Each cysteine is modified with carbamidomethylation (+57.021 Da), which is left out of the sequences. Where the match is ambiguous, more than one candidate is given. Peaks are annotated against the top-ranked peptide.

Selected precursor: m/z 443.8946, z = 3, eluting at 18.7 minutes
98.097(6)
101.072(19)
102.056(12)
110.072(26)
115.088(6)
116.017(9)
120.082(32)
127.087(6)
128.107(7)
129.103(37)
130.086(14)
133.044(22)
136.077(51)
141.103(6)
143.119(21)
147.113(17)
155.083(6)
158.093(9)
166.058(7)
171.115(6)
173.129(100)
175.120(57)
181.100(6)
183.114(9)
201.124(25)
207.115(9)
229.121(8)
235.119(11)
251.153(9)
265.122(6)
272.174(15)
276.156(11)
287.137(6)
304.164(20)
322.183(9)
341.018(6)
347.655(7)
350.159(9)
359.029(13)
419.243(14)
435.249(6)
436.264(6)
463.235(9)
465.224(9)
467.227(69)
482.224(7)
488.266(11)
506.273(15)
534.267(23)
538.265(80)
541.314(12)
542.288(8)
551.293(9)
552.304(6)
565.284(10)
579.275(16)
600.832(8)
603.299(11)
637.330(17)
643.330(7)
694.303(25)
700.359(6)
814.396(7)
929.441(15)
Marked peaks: 175.120 is y1+ | 272.174 is y2+ | 419.243 is y3+ | 506.273 is y4+ | 643.330 is y5+ | 700.359 is y6+ | 814.396 is y7+ | 929.441 is y8+ | 465.224 is y8++ | 565.284 is y10++ | 201.124 is b2+ | 158.093 is y1-NH3+ | 488.266 is y4-H2O+ | 183.114 is b2-H2O+ | 173.129 is a2+ | 110.072 is immonium H | 120.082 is immonium F
First choice: TVSLDNGHSFPR (confidence 99%)
PTMs: none
Formula: C57H88N18O19
From protein: Sushi domain-containing protein 2 (SUSD2, Q9UGT4)
Position in protein: 129-140
Organism: Homo sapiens
Cleavage: one end was not made by the enzyme
Residues whose order the peaks leave open: T1-V2, S3-L4

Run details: In terms of species, the sample is from Homo sapiens. Recorded for this sample: material: kidney biopsy, formalin-fixed paraffin-embedded; clinical group: focal segmental glomerulosclerosis (children). The proteins underwent trypsin digestion. The instrument in this experiment was Q Exactive HF; ions were fragmented by HCD.